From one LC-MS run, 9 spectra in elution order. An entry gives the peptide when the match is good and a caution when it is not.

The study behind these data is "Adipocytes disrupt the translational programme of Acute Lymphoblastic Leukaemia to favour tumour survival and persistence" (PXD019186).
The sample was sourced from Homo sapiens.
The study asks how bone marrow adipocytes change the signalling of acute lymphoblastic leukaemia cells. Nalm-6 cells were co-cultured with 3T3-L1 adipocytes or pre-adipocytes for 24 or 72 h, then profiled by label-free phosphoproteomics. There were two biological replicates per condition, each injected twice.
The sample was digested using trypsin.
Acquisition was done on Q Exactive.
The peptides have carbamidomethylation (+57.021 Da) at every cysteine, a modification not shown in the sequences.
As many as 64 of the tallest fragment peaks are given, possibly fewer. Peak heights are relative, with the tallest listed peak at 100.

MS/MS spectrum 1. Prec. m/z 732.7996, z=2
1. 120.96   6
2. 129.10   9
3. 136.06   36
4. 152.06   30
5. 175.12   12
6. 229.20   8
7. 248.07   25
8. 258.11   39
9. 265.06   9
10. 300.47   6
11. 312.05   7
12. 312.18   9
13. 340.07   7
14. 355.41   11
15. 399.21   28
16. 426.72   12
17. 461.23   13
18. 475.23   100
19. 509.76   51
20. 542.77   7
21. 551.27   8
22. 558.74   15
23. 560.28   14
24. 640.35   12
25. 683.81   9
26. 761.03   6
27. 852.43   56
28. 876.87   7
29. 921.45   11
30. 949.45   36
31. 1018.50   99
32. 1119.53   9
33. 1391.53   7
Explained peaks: 175.12 (y_1); 312.18 (y_2); 399.21 (y_3); 640.35 (y_5); 852.43 (y_7); 426.72 (y_7(2+)); 558.74 (y_9(2+)); 248.07 (b_2); 921.45 (y_8-H3PO4); 461.23 (y_8-H3PO4(2+)); 1018.50 (y_9-H3PO4); 509.76 (y_9-H3PO4(2+)); 560.28 (y_10-H3PO4(2+)); 683.81 (prec-H3PO4(2+)); 265.06 (int(PS[+79.9663]))
First choice: SCTPS[+79.9663]PDQISHR - 0.99
Backbone bonds with an ion: 7 of 11 | Stretches of unproven order: S1-C2, P4-S5, P6-D7, Q8-I9

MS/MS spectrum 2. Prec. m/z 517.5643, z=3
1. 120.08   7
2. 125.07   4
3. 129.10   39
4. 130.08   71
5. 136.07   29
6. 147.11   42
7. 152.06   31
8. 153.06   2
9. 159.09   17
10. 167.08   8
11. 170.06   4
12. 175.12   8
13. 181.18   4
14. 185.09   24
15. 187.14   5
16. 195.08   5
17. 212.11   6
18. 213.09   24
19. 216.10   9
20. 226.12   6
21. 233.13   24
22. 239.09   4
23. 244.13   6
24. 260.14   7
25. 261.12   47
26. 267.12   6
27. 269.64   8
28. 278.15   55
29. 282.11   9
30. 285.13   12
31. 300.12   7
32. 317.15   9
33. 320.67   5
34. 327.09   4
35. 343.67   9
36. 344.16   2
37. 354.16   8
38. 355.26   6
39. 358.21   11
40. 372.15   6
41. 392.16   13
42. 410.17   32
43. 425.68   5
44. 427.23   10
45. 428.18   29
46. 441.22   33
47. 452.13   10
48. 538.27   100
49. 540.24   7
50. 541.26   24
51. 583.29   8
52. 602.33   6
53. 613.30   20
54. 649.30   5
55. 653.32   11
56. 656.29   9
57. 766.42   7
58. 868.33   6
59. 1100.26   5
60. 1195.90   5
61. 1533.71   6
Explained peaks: 147.11 (y_1); 278.15 (y_2); 441.22 (y_3); 538.27 (y_4); 269.64 (y_4(2+)); 213.09 (b_2); 300.12 (b_3); 428.18 (b_4); 541.26 (b_5); 656.29 (b_6); 129.10 (y_1-H2O); 260.14 (y_2-H2O); 261.12 (y_2-NH3); 649.30 (y_5-H2O); 195.08 (b_2-H2O); 282.11 (b_3-H2O); 410.17 (b_4-H2O); 185.09 (a_2); 216.10 (int(SQ))
First choice: DPSQIDNNEPYMK - 0.99
Backbone bonds with an ion: 9 of 12 | Stretches of unproven order: D1-P2, N7-E9

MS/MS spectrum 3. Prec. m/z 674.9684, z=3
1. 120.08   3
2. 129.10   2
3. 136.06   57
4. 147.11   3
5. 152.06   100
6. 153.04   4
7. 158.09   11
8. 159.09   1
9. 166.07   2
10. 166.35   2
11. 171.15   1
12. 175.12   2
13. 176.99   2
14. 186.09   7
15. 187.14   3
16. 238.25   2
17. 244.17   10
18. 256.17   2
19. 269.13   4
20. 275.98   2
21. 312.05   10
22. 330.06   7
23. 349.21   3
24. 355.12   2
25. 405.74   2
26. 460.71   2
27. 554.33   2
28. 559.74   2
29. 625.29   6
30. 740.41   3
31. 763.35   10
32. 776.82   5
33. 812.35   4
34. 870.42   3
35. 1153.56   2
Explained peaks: 147.11 (y_1); 244.17 (y_2); 776.82 (y_13(2+)); 812.35 (y_14(2+)); 186.09 (b_2); 129.10 (y_1-H2O); 1153.56 (y_11-H3PO4); 763.35 (y_14-H3PO4(2+)); 870.42 (y_16-H3PO4(2+)); 269.13 (b_3-H2O); 158.09 (a_2); 159.09 (immonium W)
First choice: NATLAWDSSHSSIQNS[+79.9663]PK - 0.55 or NATLAWDSSHSS[+79.9663]IQNSPK - 0.10 or NATLAWDSSHS[+79.9663]SIQNSPK - 0.10 or NATLAWDSS[+79.9663]HSSIQNSPK - 0.05

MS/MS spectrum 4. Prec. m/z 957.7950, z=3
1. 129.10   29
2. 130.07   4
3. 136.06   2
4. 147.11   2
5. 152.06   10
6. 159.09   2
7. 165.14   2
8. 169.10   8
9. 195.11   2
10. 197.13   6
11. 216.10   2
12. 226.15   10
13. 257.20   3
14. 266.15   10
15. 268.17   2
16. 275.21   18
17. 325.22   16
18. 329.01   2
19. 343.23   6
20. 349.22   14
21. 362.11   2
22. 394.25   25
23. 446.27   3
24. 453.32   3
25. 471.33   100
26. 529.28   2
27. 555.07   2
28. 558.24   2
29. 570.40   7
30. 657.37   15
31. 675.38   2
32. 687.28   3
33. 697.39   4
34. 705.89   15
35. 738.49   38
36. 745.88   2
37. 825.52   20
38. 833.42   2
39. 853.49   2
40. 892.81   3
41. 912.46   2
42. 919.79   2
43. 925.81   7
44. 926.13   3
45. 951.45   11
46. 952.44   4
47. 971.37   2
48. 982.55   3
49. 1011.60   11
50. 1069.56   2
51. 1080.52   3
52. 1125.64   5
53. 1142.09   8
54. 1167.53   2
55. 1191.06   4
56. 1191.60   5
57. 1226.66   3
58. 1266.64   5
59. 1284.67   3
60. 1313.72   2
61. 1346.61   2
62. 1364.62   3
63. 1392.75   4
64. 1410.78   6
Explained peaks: 147.11 (y_1); 275.21 (y_2); 471.33 (y_4); 570.40 (y_5); 738.49 (y_7); 825.52 (y_8); 1011.60 (y_9); 1125.64 (y_10); 1313.72 (y_12); 1410.78 (y_13); 705.89 (y_13(2+)); 1191.06 (y_21(2+)); 226.15 (b_2); 394.25 (b_4); 675.38 (b_7); 129.10 (y_1-H2O); 257.20 (y_2-H2O); 453.32 (y_4-H2O); 1392.75 (y_13-H2O); 853.49 (b_9-H2O); 982.55 (b_10-NH3); 195.11 (int(PP)); 197.13 (int(PV)); 216.10 (int(TN)); 266.15 (int(PPA)); 268.17 (int(PAV)); 325.22 (int(PVK)); 159.09 (immonium W)
First choice: KPPAPPSPVQS[+79.9663]QS[+79.9663]PSTNWSPAVPVKK - 0.65 or KPPAPPS[+79.9663]PVQSQS[+79.9663]PSTNWSPAVPVKK - 0.20 or KPPAPPSPVQSQS[+79.9663]PS[+79.9663]TNWSPAVPVKK - 0.05

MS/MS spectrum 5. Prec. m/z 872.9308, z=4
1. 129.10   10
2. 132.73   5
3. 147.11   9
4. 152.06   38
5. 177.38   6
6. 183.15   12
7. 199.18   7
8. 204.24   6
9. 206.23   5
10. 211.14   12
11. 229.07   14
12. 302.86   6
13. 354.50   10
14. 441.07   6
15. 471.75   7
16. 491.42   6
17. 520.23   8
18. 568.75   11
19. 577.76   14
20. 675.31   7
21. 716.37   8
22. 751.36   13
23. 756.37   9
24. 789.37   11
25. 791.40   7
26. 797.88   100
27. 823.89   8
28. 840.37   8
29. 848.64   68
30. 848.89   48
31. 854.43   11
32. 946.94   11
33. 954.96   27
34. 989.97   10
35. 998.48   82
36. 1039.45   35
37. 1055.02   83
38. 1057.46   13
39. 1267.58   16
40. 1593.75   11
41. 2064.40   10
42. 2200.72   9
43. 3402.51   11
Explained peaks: 147.11 (y_1); 675.31 (y_6); 797.88 (y_14(2+)); 854.43 (y_15(2+)); 954.96 (y_17(2+)); 998.48 (y_18(2+)); 1055.02 (y_19(2+)); 791.40 (b_8); 1057.46 (b_10); 577.76 (b_11(2+)); 1267.58 (b_12); 129.10 (y_1-H2O); 789.37 (y_14-NH3(2+)); 989.97 (y_18-NH3(2+)); 1039.45 (b_10-H2O); 520.23 (b_10-H2O(2+)); 568.75 (b_11-H2O(2+)); 183.15 (int(PL-CO)); 211.14 (int(PL))
First choice: KLSNSSSSVS[+79.9663]PLILSSNLPVNNKTEHNNNDAK - 0.20 or KLS[+79.9663]NSSSSVSPLILSSNLPVNNKTEHNNNDAK - 0.15 or KLSNSSSS[+79.9663]VSPLILSSNLPVNNKTEHNNNDAK - 0.15 or KLSNS[+79.9663]SSSVSPLILSSNLPVNNKTEHNNNDAK - 0.15

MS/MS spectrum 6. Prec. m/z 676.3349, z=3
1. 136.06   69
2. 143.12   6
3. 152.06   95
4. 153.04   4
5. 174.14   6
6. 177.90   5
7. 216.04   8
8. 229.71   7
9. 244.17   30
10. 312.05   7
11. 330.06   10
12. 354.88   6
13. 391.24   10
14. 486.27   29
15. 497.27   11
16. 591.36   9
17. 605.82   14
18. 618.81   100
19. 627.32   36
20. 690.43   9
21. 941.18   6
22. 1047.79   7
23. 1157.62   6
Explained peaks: 244.17 (y_2); 391.24 (y_3); 591.36 (y_5); 690.43 (y_6); 486.27 (b_4); 216.04 (immonium Y(ph))
First choice: ERVTPPEGY[+79.9663]EVVTVFPK - 0.90
Backbone bonds with an ion: 5 of 16 | Stretches of unproven order: E1-T4, P5-V11, T13-V14, P16-K17

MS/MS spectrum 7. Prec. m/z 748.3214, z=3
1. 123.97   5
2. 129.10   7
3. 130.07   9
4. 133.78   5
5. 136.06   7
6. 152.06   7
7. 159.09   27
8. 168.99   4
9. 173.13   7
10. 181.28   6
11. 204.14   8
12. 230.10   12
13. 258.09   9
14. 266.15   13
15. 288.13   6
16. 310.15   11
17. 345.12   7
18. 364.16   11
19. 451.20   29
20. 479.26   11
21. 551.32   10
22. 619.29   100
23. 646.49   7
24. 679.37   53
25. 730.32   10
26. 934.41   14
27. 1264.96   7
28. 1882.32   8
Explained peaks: 204.14 (y_2); 364.16 (y_3); 451.20 (y_4); 619.29 (y_6); 310.15 (y_6(2+)); 934.41 (y_8); 129.10 (y_1-H2O); 730.32 (y_7-H2O); 551.32 (b_6-H3PO4); 679.37 (b_7-H3PO4); 173.13 (a_2); 230.10 (int(PC-CO)); 258.09 (int(PC)); 288.13 (int(TW)); 345.12 (int(PCS)); 159.09 (immonium W)
First choice: SLAS[+79.9663]PLQPCSSTWEPASCGK - 0.65 or S[+79.9663]LASPLQPCSSTWEPASCGK - 0.25

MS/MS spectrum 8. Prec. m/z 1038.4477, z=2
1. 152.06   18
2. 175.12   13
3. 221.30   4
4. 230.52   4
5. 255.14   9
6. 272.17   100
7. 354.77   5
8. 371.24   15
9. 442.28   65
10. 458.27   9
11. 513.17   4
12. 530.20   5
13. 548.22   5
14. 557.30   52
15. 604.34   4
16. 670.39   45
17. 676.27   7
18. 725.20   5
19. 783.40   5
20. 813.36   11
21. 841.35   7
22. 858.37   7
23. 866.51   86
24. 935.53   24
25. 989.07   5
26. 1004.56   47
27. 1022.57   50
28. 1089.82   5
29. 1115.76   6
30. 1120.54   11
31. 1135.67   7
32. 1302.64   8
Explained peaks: 175.12 (y_1); 272.17 (y_2); 371.24 (y_3); 442.28 (y_4); 557.30 (y_5); 670.39 (y_6); 866.51 (y_8); 1120.54 (y_10); 548.22 (b_6); 676.27 (b_7); 255.14 (y_2-NH3); 935.53 (y_9-H3PO4); 1022.57 (y_10-H3PO4); 1302.64 (y_12-H3PO4); 813.36 (y_14-NH3(2+)); 530.20 (b_6-H2O); 858.37 (b_9-H3PO4)
First choice: AGMSSNQS[+79.9663]ISS[+79.9663]PVLDAVPR - 0.95
Backbone bonds with an ion: 10 of 18 | Stretches of unproven order: A1-N6, S8-I9, S10-S11, P12-V13

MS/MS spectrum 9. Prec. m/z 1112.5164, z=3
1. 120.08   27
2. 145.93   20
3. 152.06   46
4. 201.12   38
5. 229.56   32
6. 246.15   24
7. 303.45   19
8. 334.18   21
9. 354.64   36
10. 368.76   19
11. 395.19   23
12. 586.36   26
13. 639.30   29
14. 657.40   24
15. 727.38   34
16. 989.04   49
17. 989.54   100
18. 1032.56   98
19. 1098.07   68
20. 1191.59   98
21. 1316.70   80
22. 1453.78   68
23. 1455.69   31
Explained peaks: 246.15 (y_2); 586.36 (y_5); 657.40 (y_6); 1316.70 (y_11); 1453.78 (y_12); 727.38 (y_12(2+)); 989.04 (y_17(2+)); 1032.56 (y_18(2+)); 1098.07 (y_19(2+)); 201.12 (a_2); 120.08 (immonium F); 989.54 (y_17(2+) isotope)
First choice: EVTTGADS[+79.9663]NGEMSPAELLHFQQQQALQVAR - 0.40 or EVTT[+79.9663]GADSNGEMSPAELLHFQQQQALQVAR - 0.25 or EVT[+79.9663]TGADSNGEMSPAELLHFQQQQALQVAR - 0.25